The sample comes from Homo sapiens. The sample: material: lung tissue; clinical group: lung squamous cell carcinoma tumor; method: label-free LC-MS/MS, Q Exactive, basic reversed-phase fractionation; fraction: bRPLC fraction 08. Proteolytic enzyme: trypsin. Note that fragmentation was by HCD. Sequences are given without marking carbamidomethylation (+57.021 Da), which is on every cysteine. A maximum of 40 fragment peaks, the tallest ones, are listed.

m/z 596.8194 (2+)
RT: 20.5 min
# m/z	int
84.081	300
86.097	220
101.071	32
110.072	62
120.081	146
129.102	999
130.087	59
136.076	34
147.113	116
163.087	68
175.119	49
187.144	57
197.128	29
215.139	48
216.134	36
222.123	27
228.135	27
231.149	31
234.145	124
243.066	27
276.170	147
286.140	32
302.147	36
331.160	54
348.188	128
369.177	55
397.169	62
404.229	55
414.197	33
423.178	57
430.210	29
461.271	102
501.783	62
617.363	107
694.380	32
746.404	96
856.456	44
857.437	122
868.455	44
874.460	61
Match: (carb)-FKQEGVLNSK
Posterior probability: 99%
Chemical formula: C52H85N15O17 | Precursor mass error: -0.5 ppm | Protein: Thimet oligopeptidase (THOP1, P52888) | Protein positions: 627-636 | Protein's organism: Homo sapiens | Order taken from the database: G5-V6
Fragment ions: y1 +K (147.11); y2 +S (234.15); y3 +N (348.19); y4 +L (461.27); y6 +GV (617.36); y7 +E (746.40); y8 +Q (874.46); y9++ +K (501.78); y1-H2O (129.10); y1-NH3 (130.09); y2-H2O (216.13); y3-NH3 (331.16); y8-H2O (856.46); y8-NH3 (857.44); b2-NH3 (302.15); b3-NH3 (430.21); a1 (163.09); int. LN (228.14); int. EGV (286.14); int. QEGV (414.20); Imm-K-NH3 (84.08); Imm-L/I (86.10); Imm-Q (101.07); Imm-F (120.08)